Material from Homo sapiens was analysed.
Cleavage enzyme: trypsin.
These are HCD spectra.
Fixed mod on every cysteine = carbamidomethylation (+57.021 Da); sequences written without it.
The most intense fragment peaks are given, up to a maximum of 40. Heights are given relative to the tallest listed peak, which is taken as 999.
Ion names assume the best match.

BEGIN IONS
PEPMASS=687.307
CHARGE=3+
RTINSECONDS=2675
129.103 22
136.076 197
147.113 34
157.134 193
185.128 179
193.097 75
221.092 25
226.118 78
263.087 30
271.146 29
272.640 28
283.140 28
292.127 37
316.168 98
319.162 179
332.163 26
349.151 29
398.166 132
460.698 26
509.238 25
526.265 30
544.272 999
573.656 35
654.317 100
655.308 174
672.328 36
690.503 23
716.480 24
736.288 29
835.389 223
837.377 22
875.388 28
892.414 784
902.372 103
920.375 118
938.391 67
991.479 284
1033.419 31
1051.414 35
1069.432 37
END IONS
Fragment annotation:
129.10 y1-H2O
136.08 Imm-Y
147.11 y1
157.13 a2
185.13 b2
193.10 int GY-CO
221.09 int GY
226.12 int QP
272.64 y5 2+
283.14 int PQG
292.13 int YQ
316.17 b3
319.16 y3
332.16 int TMV
349.15 int GYQ
398.17 int PQGD
526.27 y5-H2O
544.27 y5
654.32 y6-H2O
655.31 y6-NH3
672.33 y6
736.29 b7
835.39 y7
875.39 y8-NH3
892.41 y8
920.38 b9-H2O
938.39 b9
991.48 y9
1051.41 b10-H2O
1069.43 b10
Putative peptide: ALMM[+15.9949]ESGTTMVGYQPQGDK
ID confidence: 0.70
Next best: ALM[+15.9949]MESGTTMVGYQPQGDK (confidence 0.30)
Localization is not certain.